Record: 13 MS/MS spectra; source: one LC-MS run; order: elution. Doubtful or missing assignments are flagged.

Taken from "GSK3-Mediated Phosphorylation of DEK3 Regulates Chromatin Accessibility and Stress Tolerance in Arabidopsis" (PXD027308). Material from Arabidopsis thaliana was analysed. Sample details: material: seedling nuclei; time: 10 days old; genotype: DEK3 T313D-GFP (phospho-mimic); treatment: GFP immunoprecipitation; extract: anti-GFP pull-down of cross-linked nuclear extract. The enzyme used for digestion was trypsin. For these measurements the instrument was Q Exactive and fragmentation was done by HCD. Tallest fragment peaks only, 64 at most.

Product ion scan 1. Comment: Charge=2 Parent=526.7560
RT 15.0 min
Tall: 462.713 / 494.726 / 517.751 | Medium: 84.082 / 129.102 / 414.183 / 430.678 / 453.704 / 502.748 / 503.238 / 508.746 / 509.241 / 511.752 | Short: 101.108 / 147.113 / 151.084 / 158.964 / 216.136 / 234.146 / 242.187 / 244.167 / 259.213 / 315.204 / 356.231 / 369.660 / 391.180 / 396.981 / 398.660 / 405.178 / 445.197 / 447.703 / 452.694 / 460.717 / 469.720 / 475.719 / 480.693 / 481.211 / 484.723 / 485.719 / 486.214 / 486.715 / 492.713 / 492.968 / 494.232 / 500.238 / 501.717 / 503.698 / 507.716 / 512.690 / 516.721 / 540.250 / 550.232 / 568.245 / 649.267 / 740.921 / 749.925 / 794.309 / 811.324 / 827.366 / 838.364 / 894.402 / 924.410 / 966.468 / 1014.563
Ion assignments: none
Interpretation: no peptide assigned
Precursor neutral mass: 1051.497 Da

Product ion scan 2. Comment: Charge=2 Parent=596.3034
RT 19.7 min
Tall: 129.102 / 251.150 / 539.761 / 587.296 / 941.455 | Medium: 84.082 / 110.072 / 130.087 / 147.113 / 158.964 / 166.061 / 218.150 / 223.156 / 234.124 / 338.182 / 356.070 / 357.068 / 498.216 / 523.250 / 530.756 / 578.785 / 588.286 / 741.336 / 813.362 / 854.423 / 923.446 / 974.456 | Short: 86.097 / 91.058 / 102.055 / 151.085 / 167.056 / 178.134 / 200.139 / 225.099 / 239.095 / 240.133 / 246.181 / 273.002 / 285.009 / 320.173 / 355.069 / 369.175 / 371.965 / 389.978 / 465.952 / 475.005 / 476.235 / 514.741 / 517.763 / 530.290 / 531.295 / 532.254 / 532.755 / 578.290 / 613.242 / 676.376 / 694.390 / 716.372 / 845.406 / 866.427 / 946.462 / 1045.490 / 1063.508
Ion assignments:
- 147.113: y1
- 218.150: y2
- 369.175: y3
- 498.216: y4
- 613.242: y5
- 741.336: y6
- 854.423: y7
- 941.455: y8
- 539.761: y9²⁺
- 251.150: b2
- 338.182: b3
- 694.390: b6
- 974.456: b8
- 1045.490: b9
- 523.250: b9²⁺
- 129.102: y1-H2O
- 130.087: y1-NH3
- 200.139: y2-H2O
- 923.446: y8-H2O
- 530.756: y9-H2O²⁺
- 320.173: b3-H2O
- 676.376: b6-H2O
- 514.741: b9-NH3²⁺
- 223.156: a2
- 946.462: a8
- 587.296: prec-H2O²⁺
- 225.099: int(HS)
- 84.082: K-NH3 immonium
- 86.097: L/I immonium
- 102.055: E immonium
- 110.072: H immonium
Interpretation: LHSIKDEEAK plus a sodium ion in place of a proton (+21.982 Da), site not determined [fairly confident]
Precursor neutral mass: 1190.592 Da

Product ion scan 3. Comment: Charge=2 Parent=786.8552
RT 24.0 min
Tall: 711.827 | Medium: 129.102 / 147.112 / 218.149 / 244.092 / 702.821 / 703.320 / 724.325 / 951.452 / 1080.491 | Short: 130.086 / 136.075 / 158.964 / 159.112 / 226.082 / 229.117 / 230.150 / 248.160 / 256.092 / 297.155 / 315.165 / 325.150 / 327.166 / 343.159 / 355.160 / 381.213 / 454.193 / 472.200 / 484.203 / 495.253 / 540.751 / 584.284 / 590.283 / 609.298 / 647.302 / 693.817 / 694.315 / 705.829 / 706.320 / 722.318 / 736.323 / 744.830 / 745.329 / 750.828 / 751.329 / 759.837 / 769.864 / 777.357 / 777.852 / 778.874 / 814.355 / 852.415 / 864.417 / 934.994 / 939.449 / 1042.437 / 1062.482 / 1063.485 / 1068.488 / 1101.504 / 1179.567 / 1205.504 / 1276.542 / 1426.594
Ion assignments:
- 147.112: y1
- 218.149: y2
- 381.213: y3
- 495.253: y4
- 609.298: y5
- 724.325: y6
- 1101.504: y8
- 244.092: b2
- 343.159: b3
- 472.200: b4
- 1426.594: b11
- 129.102: y1-H2O
- 130.086: y1-NH3
- 706.320: y6-H2O
- 226.082: b2-H2O
- 325.150: b3-H2O
- 454.193: b4-H2O
- 315.165: a3
- 777.852: prec-H2O²⁺
- 136.075: Y immonium
Interpretation: ENVESK[Hex]DNNYAK [leaning]
Precursor neutral mass: 1571.696 Da

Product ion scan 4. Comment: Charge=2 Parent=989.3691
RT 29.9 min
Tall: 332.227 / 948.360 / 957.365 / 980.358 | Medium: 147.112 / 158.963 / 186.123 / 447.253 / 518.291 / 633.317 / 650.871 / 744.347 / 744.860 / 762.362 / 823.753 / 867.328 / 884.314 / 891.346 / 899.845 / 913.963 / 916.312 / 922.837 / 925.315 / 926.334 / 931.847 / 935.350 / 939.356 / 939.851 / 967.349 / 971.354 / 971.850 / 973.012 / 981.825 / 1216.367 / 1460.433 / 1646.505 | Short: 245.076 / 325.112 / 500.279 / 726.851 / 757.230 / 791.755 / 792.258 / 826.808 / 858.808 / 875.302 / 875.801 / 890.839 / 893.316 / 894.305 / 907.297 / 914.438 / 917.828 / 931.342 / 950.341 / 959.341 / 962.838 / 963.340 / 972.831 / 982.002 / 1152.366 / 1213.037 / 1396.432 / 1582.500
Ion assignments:
- 147.112: y1
- 332.227: y3
- 447.253: y4
- 518.291: y5
- 633.317: y6
- 762.362: y7
- 867.328: y16²⁺
- 931.847: y17²⁺
- 245.076: b2
- 1216.367: b11
- 1460.433: b13
- 1646.505: b15
- 916.312: b17²⁺
- 500.279: y5-H2O
- 744.347: y7-H2O
- 858.808: y16-NH3²⁺
- 899.845: y17-CH4SO²⁺
- 922.837: y17-H2O²⁺
- 1152.366: b11-CH4SO
- 1396.432: b13-CH4SO
- 1582.500: b15-CH4SO
- 907.297: b17-H2O²⁺
- 957.365: prec-CH4SO²⁺
- 980.358: prec-H2O²⁺
Interpretation: DEGQAEATNM[Oxidation]DEDADGKK and a calcium ion in place of two protons (+37.947 Da), position not fixed by the fragments [tentative]
Precursor neutral mass: 1976.724 Da

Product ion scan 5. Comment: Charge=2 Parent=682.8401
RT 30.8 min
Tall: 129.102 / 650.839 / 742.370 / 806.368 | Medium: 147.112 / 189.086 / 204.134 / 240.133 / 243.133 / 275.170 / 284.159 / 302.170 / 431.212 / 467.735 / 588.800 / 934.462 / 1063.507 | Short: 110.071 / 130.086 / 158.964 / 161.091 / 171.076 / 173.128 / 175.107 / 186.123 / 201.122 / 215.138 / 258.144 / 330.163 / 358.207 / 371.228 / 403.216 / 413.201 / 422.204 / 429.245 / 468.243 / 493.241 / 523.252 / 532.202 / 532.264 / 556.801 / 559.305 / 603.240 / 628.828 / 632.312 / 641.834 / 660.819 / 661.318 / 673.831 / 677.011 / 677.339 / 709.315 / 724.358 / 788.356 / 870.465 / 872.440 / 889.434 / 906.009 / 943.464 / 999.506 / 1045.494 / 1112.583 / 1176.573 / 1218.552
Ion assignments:
- 147.112: y1
- 204.134: y2
- 275.170: y3
- 422.204: y4
- 493.241: y5
- 709.315: y7
- 806.368: y8
- 934.462: y9
- 467.735: y9²⁺
- 1063.507: y10
- 588.800: y11²⁺
- 632.312: y12²⁺
- 189.086: b2
- 302.170: b3
- 431.212: b4
- 559.305: b5
- 872.440: b8
- 943.464: b9
- 1218.552: b12
- 129.102: y1-H2O
- 130.086: y1-NH3
- 186.123: y2-H2O
- 258.144: y3-NH3
- 358.207: y4-CH4SO
- 429.245: y5-CH4SO
- 742.370: y8-CH4SO
- 788.356: y8-H2O
- 870.465: y9-CH4SO
- 999.506: y10-CH4SO
- 1045.494: y10-H2O
- 523.252: y10-H2O²⁺
- 1112.583: y11-CH4SO
- 556.801: y11-CH4SO²⁺
- 171.076: b2-H2O
- 284.159: b3-H2O
- 413.201: b4-H2O
- 161.091: a2
- 403.216: a4
- 650.839: prec-CH4SO²⁺
- 673.831: prec-H2O²⁺
- 173.128: int(SL-CO)
- 201.122: int(SL)
- 215.138: int(LE-CO)
- 243.133: int(LE)
- 330.163: int(SLE)
- 371.228: int(LEK)
- 532.202: int(PSEAM[Oxidation])
- 603.240: int(PSEAM[Oxidation]A)
Interpretation: TSLEKPSEAM[Oxidation]AGK [confident]
Modifications: oxidation on M10
Bonds covered: 11 of 12
Precursor neutral mass: 1363.666 Da

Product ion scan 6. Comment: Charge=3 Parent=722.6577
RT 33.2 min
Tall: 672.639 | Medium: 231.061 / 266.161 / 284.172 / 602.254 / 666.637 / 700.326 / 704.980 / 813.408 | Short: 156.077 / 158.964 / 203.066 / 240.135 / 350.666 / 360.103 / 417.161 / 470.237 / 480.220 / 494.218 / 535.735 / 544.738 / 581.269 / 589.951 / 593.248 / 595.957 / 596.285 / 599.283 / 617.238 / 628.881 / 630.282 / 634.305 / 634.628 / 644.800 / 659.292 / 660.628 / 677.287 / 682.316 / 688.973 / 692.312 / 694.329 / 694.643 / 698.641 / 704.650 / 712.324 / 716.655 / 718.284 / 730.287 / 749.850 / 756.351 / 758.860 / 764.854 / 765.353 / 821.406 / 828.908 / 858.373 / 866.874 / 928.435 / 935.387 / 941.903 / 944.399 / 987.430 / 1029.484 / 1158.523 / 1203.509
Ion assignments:
- 284.172: y2
- 470.237: y4
- 599.283: y5
- 700.326: y6
- 350.666: y6²⁺
- 813.408: y7
- 928.435: y8
- 1029.484: y9
- 1158.523: y10
- 231.061: b2
- 360.103: b3
- 617.238: b5
- 718.284: b6
- 677.287: b10²⁺
- 941.903: b15²⁺
- 266.161: y2-H2O
- 581.269: y5-H2O
- 682.316: y6-H2O
- 203.066: a2
- 716.655: prec-H2O³⁺
- 417.161: int(TEAD)
Interpretation: DDEKETK[Hex]ETDITEADHK [tentative]; or DDEK[Hex]ETKETDITEADHK [doubtful]
Localization is not certain.
Precursor neutral mass: 2164.951 Da

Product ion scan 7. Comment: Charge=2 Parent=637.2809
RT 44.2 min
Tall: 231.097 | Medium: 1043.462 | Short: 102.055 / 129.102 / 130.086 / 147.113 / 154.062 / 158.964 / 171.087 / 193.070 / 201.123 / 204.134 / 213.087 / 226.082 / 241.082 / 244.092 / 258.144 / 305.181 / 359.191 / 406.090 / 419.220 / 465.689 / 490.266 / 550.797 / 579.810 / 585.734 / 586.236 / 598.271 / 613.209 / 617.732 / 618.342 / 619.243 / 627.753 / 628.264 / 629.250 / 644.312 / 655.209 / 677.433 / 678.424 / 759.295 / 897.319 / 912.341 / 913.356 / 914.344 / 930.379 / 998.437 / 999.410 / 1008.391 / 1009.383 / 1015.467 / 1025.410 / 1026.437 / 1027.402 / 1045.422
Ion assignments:
- 231.097: y2
- 258.144: b2
- 930.379: b8
- 465.689: b8²⁺
- 1043.462: b9
- 213.087: y2-H2O
- 913.356: b8-NH3
- 1026.437: b9-NH3
- 359.191: a3
- 1015.467: a9
- 226.082: int(EN-H2O)
- 244.092: int(EN)
- 102.055: E immonium
Interpretation: KEEENENGIPD [tentative]
Precursor neutral mass: 1272.547 Da

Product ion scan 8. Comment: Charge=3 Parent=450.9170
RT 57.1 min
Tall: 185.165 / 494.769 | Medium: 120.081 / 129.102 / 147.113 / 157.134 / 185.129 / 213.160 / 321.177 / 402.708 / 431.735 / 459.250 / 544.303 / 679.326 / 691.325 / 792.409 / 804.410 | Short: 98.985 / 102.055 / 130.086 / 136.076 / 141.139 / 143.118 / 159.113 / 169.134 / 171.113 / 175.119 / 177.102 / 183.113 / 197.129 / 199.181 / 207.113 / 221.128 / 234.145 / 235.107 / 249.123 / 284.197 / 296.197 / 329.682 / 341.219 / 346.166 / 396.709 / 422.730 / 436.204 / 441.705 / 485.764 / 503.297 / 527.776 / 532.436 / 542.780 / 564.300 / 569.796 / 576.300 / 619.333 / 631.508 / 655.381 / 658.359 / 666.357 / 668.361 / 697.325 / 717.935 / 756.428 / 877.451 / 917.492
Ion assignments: none
Interpretation: no reliable match
Precursor neutral mass: 1349.729 Da

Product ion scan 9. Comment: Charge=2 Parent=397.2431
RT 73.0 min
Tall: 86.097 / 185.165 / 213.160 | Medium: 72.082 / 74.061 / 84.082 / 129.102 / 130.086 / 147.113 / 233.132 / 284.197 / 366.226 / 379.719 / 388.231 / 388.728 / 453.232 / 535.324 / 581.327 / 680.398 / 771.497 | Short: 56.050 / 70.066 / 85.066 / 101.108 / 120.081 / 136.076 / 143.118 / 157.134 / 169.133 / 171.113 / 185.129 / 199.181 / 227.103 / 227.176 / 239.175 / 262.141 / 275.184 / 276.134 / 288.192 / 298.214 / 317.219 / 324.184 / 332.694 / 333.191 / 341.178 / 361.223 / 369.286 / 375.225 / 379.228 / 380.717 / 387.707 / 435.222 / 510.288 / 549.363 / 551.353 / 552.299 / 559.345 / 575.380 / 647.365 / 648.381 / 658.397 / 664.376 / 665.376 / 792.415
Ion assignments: none
Interpretation: no reliable match
Precursor neutral mass: 792.472 Da

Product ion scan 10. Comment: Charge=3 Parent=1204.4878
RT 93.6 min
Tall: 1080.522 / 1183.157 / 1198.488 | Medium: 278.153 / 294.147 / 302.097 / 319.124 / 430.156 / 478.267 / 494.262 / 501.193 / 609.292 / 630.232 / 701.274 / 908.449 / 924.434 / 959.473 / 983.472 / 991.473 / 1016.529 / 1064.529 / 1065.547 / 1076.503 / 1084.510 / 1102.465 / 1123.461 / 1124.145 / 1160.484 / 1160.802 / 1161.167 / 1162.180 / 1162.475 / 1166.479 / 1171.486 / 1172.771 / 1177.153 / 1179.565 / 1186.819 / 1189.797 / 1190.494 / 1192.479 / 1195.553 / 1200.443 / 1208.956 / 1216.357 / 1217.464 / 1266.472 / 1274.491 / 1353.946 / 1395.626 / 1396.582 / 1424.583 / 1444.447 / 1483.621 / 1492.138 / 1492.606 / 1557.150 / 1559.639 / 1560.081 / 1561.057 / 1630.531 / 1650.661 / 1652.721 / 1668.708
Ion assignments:
- 294.147: y2
- 494.262: y4
- 609.292: y5
- 924.434: y8
- 1080.522: y10
- 1195.553: y11
- 1668.708: y15
- 991.473: y18²⁺
- 1084.510: y20²⁺
- 302.097: b3
- 430.156: b4
- 501.193: b5
- 630.232: b6
- 701.274: b7
- 1444.447: b13
- 1630.531: b15
- 1208.956: b22²⁺
- 1266.472: b23²⁺
- 1016.529: y10-CH4SO
- 959.473: y18-CH4SO²⁺
- 1396.582: y25-H2O²⁺
- 1200.443: b22-NH3²⁺
- 1650.661: b31-H2O²⁺
- 1183.157: prec-CH4SO³⁺
- 1198.488: prec-H2O³⁺
Interpretation: DEGQAEATNMDEDADGKKEQTDDGVSVEDTVM[Oxidation]K with a calcium ion in place of two protons (+37.947 Da); the site is not settled [tentative]
Precursor neutral mass: 3610.442 Da

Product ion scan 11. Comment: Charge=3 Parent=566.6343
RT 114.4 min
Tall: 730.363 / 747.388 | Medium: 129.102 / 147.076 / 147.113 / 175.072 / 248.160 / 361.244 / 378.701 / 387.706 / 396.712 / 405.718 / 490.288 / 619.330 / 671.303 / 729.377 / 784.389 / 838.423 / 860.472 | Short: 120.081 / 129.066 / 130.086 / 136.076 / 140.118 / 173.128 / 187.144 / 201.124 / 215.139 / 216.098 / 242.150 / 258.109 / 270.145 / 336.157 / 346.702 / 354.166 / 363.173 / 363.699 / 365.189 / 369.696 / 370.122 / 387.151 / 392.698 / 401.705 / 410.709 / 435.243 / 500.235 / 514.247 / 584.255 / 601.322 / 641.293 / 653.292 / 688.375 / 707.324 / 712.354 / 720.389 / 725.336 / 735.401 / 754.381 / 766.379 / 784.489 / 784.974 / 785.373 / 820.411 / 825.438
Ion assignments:
- 147.113: y1
- 248.160: y2
- 361.244: y3
- 490.288: y4
- 619.330: y5
- 747.388: y6
- 860.472: y7
- 175.072: b2
- 725.336: b5
- 363.173: b5²⁺
- 838.423: b6
- 129.102: y1-H2O
- 130.086: y1-NH3
- 601.322: y5-H2O
- 729.377: y6-H2O
- 730.363: y6-NH3
- 365.189: y6-H2O²⁺
- 270.145: b3-H2O
- 707.324: b5-H2O
- 354.166: b5-H2O²⁺
- 820.411: b6-H2O
- 410.709: b6-H2O²⁺
- 147.076: a2
- 173.128: int(SI-CO)
- 187.144: int(LT-CO)
- 201.124: int(SI)
- 215.139: int(LT)
- 242.150: int(IQ)
- 258.109: int(QE)
- 387.151: int(QEE)
- 500.235: int(IQEE)
Interpretation: SSIK[Hex]M[Oxidation]IIQEELTK [fairly confident]
Modifications: a hexose on K4 and oxidation on M5
Bonds covered: 9 of 12
Precursor neutral mass: 1696.881 Da

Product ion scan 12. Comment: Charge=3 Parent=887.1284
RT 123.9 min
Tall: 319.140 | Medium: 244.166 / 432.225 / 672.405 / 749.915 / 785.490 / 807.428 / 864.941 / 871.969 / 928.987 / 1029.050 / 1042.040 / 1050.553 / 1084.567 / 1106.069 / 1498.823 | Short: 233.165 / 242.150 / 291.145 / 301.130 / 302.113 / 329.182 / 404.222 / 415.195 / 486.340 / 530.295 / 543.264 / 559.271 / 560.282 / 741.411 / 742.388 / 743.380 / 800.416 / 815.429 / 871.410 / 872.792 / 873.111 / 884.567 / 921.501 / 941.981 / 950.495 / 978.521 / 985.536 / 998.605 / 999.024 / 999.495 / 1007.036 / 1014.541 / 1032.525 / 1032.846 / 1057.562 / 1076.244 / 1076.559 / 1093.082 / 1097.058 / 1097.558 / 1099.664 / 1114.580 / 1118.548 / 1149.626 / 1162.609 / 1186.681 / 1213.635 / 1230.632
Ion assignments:
- 432.225: y7²⁺
- 1084.567: y20²⁺
- 1213.635: b22²⁺
Interpretation: EPVKPVRSIVPQNSGIGSWKMPSK, carrying a calcium ion in place of two protons (+37.947 Da) at an undetermined site [doubtful]; or SVEEVASEIQPFLRGAGSIAGASASPK with an M+1 precursor [doubtful]
More than one peptide fits the precursor and some of the fragments.
Precursor neutral mass: 2658.363 Da

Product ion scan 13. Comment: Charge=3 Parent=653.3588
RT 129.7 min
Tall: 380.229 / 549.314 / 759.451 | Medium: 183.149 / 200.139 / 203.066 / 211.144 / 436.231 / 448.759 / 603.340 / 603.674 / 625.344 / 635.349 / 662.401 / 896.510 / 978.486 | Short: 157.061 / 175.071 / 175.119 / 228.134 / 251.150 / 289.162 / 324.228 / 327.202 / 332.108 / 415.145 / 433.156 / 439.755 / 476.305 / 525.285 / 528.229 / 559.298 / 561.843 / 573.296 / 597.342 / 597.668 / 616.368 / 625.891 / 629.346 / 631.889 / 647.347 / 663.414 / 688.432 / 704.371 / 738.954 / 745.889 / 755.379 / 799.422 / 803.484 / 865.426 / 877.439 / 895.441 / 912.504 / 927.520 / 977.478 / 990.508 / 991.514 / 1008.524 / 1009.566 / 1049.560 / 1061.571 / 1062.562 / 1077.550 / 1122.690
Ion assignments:
- 175.119: y1
- 289.162: y3
- 436.231: y4
- 549.314: y5
- 662.401: y6
- 759.451: y7
- 380.229: y7²⁺
- 896.510: y8
- 448.759: y8²⁺
- 561.843: y10²⁺
- 203.066: b2
- 332.108: b3
- 433.156: b4
- 1062.562: b8
- 415.145: b4-H2O
- 528.229: b5-H2O
- 175.071: a2
- 183.149: int(PI-CO)
- 211.144: int(PI)
- 251.150: int(LH)
- 324.228: int(PIL)
Interpretation: SDETLK[Hex]LLHPILFGGR [leaning]
Precursor neutral mass: 1957.055 Da